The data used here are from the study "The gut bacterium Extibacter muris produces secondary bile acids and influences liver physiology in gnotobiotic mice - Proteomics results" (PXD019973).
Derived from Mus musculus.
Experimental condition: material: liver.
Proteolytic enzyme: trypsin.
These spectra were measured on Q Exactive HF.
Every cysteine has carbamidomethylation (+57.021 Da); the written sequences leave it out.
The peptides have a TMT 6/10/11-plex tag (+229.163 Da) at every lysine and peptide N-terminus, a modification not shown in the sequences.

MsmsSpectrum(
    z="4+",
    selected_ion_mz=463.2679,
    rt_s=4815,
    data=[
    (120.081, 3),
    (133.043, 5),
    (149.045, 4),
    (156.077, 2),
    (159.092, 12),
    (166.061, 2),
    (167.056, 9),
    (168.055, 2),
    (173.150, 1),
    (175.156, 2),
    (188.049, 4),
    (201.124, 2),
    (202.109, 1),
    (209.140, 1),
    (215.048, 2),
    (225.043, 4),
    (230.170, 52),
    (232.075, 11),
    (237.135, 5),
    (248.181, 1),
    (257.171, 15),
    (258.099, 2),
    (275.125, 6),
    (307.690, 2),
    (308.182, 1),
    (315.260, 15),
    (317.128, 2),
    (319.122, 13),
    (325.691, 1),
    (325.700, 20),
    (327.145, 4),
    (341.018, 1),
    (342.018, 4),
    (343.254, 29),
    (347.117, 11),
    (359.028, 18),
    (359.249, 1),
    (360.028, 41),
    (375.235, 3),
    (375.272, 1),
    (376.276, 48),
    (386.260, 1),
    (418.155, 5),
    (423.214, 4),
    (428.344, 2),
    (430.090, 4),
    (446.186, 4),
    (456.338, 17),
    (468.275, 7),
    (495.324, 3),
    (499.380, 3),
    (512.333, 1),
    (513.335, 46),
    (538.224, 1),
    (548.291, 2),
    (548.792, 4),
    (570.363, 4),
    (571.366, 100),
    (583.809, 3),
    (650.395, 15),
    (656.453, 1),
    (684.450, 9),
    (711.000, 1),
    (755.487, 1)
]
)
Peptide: ILDIACWVHHK (prob. 99%)
Mods: only the fixed ones
Formula: C80[13C]8H138N20[15N]2O19S
Precursor error: -0.7 ppm
Share of listed intensity explained: 77%
Cleavages seen: 10 of 10
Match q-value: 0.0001
From protein: Cathepsin D (Ctsd, P18242)
Protein positions: 112-122
Measured neutral mass: 1849.042 Da
Peak labels: 571.37: b3; 230.17: cleaved tag; 376.28: y1; 513.34: y2; 343.25: b1; 325.70: y3++; 456.34: b2; 650.40: y3; 257.17: y2++; 315.26: a1; 319.12: int CW-CO; 159.09: imm(W); 347.12: int CW; 232.08: int AC; 684.45: b4; 468.28: y5++; 275.13: int HH; 133.04: imm(C(cam)); 237.14: int VH; 418.16: int ACW; 446.19: int CWV; 423.21: int WVH; 583.81: y7++; 375.24: y4++; 495.32: y2-H2O; 428.34: a2; 548.29: y6++; 755.49: b5; 209.14: int VH-CO; 359.25: y1-NH3; 656.45: a4